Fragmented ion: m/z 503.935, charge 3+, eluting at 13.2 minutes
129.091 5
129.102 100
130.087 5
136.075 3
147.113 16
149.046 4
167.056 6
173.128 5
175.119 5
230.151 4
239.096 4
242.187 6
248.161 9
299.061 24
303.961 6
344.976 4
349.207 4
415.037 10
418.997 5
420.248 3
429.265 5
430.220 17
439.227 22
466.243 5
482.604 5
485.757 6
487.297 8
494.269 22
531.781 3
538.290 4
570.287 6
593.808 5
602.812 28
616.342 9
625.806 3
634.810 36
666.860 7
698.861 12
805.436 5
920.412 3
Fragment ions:
y1 +K: 147.11
y2 +T: 248.16
y3 +T: 349.21
y4 +A: 420.25
y10^2: 570.29
y11^2 +E: 634.81
y12^2 +K: 698.86
y12^3: 466.24
b2 +LK: 242.19
y1-18: 129.10
y1-17: 130.09
y2-18: 230.15
y10-64^2: 538.29
y11-64^2: 602.81
y11-18^2: 625.81
y12-64^2: 666.86
parent-64^3: 482.60
Peptide matches:
#1 LKETDRM[+15.9949]SIATTK (secure, 99%)
Modified residues: oxidation on M7
Chemical formula: C62H112N18O23S
Intensity explained: 57%
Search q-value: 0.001

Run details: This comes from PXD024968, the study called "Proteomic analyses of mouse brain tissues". Organism of origin: Mus musculus. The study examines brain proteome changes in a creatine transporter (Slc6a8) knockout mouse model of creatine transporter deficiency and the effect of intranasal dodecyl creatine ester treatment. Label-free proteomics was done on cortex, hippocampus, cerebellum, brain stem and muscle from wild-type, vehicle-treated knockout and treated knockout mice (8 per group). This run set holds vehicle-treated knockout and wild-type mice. Proteins were subjected to digestion with trypsin. The measurements used Q Exactive HF as the mass spectrometer and HCD for fragmentation.